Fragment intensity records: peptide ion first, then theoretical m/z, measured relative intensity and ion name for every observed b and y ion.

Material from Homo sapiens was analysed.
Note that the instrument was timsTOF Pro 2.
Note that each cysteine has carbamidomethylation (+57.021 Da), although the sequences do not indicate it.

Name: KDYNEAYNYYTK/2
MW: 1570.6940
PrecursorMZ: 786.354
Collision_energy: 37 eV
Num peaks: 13
244.13 940 b2
407.19 780 b3
411.22 890 y3
521.24 262 b4
574.29 525 y4
688.33 226 y5
721.32 423 b6
851.39 372 y6
922.43 620 y7
1051.47 357 y8
1161.48 999 b9
1165.52 175 y9
1328.58 627 y10

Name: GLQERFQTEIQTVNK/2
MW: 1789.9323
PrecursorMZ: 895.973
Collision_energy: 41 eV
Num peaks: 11
261.16 726 y2
461.27 594 y4
589.33 999 y5
702.41 321 y6
859.44 566 b7
932.50 726 y8
960.49 636 b8
1089.53 265 b9
1202.62 580 b10
1431.72 328 b12
1530.79 419 b13

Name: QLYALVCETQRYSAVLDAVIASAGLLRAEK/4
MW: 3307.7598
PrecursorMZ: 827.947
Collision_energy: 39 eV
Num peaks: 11
242.15 999 b2
476.25 591 b4
564.84 859 y11(2+)
729.46 526 y6
786.48 817 y7
857.52 687 y8
944.55 741 y9
1006.00 107 b17(2+)
1015.59 817 y10
1128.67 849 y11
1166.65 569 y22(2+)

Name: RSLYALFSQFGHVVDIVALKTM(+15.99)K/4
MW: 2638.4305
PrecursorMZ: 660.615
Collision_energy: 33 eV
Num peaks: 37
294.15 535 y2
296.17 336 b5(2+)
352.71 625 b6(2+)
357.22 464 b3
395.20 417 y3
426.24 653 b7(2+)
469.76 625 b8(2+)
520.29 322 b4
523.29 365 y4
591.32 966 b5
607.32 355 b10(2+)
616.87 360 y11(2+)
636.37 417 y5
685.40 312 y12(2+)
704.36 322 b12(2+)
704.41 578 b6
707.41 407 y6
713.91 715 y13(2+)
753.90 672 b13(2+)
787.44 999 y14(2+)
806.48 597 y7
851.47 374 y15(2+)
851.48 611 b7
860.94 511 b15(2+)
894.99 431 y16(2+)
917.49 578 b16(2+)
938.51 312 b8
967.02 630 b17(2+)
968.52 639 y17(2+)
1002.54 412 b18(2+)
1034.59 393 y9
1066.57 611 b9
1133.66 180 y10
1213.64 175 b10
1232.73 383 y11
1369.79 66 y12
1426.81 57 y13

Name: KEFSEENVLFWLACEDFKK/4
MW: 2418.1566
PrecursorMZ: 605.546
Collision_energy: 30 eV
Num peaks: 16
275.21 966 y2
449.21 726 y7(2+)
538.77 834 b9(2+)
598.79 892 y9(2+)
621.29 446 b5
672.33 578 y10(2+)
750.33 603 b6
778.40 702 y12(2+)
826.38 999 y6
864.37 347 b7
897.41 297 y7
963.44 429 b8
964.47 702 y15(2+)
1010.50 652 y8
1076.53 413 b9
1196.58 305 y9

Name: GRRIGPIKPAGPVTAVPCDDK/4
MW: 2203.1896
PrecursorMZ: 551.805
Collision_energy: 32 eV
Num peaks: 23
262.14 176 y2
317.63 453 y5(2+)
439.79 378 b8(2+)
488.31 418 b9(2+)
523.83 264 b10(2+)
537.20 551 y4
540.34 165 b5
552.34 525 b11(2+)
600.87 189 b12(2+)
615.30 240 y12(2+)
634.25 999 y5
637.39 274 b6
650.40 288 b13(2+)
700.93 226 b14(2+)
733.32 205 y6
736.45 298 b15(2+)
750.47 168 b7
785.98 266 b16(2+)
804.36 261 y7
878.57 195 b8
905.40 237 y8
914.52 234 b18(2+)
1004.47 141 y9

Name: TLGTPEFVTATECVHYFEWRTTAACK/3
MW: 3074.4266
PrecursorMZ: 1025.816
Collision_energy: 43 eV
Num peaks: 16
215.14 849 b2
373.21 483 b4
378.18 572 y3
651.31 222 y6
746.37 128 b7
807.41 183 y7
845.44 322 b8
903.92 339 b16(2+)
946.49 339 b9
1116.00 611 y18(2+)
1122.54 122 y9
1165.54 366 y19(2+)
1239.07 333 y20(2+)
1352.12 999 y22(2+)
1431.15 682 y24(2+)
1432.67 511 y11

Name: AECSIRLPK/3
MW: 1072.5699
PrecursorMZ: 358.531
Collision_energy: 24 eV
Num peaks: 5
437.25 494 y7(2+)
513.35 925 y4
626.43 820 y5
713.47 999 y6
873.50 683 y7

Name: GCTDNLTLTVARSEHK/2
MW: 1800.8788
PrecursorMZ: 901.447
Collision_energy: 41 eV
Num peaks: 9
661.26 401 b6
727.38 999 y6
762.31 565 b7
826.45 188 y7
927.50 475 y8
976.44 500 b9
1141.63 418 y10
1254.72 500 y11
1518.72 90 b14